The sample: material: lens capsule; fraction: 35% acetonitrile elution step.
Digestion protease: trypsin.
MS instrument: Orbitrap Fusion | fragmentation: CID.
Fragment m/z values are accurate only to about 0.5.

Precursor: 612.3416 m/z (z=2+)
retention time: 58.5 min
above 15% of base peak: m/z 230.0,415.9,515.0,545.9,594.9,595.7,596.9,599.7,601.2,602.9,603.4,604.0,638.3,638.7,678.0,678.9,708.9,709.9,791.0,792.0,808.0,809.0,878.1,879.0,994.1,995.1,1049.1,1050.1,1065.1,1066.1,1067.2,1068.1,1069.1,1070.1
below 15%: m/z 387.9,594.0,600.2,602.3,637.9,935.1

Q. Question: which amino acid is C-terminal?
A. Arginine [R].

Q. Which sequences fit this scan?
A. {"[+229.1629]-WVYLSGNR": "99%"}

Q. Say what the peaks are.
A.
  545.9 y5
  708.9 y6
  808.0 y7
  415.9 b1
  515.0 b2
  678.0 b3
  791.0 b4
  878.1 b5
  935.1 b6
  1049.1 b7
  387.9 a1
  602.9 precursor-H2O 2+
  678.9 b3 M+1
  709.9 y6 M+1
  792.0 b4 M+1
  809.0 y7 M+1
  879.0 b5 M+1
  1050.1 b7 M+1

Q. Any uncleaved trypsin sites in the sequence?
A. No missed sites.